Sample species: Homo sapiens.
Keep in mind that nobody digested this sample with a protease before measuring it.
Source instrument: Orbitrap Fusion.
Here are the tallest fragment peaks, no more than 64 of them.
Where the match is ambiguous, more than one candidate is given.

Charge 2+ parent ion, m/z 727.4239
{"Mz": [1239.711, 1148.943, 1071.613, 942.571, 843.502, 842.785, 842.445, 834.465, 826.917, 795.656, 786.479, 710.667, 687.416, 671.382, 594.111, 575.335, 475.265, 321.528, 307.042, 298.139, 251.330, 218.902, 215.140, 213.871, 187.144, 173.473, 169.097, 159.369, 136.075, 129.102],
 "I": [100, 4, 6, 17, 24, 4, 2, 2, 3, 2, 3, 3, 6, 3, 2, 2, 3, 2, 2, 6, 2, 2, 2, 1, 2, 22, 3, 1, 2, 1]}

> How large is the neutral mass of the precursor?
Mass (neutral) 1452.833 Da, computed as (m/z − 1.00728) × 2.

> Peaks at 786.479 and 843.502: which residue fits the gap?
gap=57.023; residue=glycine (G); residue mass=57.021

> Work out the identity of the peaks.
475.265  y4
687.416  y6
786.479  y7
843.502  y8
942.571  y9
1071.613  y10
1239.711  y12
215.140  b2
187.144  a2
169.097  int PA
298.139  int PAE

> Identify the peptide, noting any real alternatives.
ITPAEVGVLVGKDR (99%)

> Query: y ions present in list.
y4, y6, y7, y8, y9, y10 and y12.

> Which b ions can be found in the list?
b2.

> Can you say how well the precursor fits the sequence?
Expected m/z 727.4223; deviation +2.2 ppm.

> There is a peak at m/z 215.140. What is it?
m/z 215.140 is due to b2, that is, the first 2 residues (IT), charge 1+.